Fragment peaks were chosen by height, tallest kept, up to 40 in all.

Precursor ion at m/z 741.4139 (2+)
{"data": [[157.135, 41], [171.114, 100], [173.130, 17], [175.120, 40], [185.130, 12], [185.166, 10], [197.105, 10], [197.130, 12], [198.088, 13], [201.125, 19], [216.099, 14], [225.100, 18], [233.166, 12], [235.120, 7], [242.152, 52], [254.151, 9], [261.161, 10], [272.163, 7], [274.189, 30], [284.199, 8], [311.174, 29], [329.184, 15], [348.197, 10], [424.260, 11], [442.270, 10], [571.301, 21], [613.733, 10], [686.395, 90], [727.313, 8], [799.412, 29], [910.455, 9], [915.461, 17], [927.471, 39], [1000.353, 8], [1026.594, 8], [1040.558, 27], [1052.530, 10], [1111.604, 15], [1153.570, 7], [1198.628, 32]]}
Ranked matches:
1. GLISALQLDTSAHR, probability 0.99
Modifications: none | Chemical formula: C63H108N20O21 | Theoretical neutral mass: 1480.7998 Da | Explained intensity: 58% | Cleavages seen: 8 of 13 | Measured neutral mass: 1480.813 Da
Peaks accounted for: y1 at 175.12, y5 at 571.30, y7 at 799.41, y8 at 927.47, y9 at 1040.56, y10 at 1111.60, y11 at 1198.63, b2 at 171.11, b3 at 284.20, b5 at 442.27, b5-H2O at 424.26, int AL-CO at 157.14, int IS-CO at 173.13, int AL at 185.13, int IS at 201.13, int LQ at 242.15, int ISA-H2O at 254.15, int ISA at 272.16

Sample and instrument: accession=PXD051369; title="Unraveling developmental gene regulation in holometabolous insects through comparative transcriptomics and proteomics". Organism: Bombyx mori. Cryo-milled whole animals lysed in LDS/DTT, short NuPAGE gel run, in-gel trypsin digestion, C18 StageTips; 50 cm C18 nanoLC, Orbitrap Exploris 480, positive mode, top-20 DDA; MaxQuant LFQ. Sample conditions: material: whole animal; time: egg, freshly laid (white); stage: egg. Peptides were produced with trypsin as the protease. Which instrument and fragmentation? Orbitrap Exploris 480 and HCD.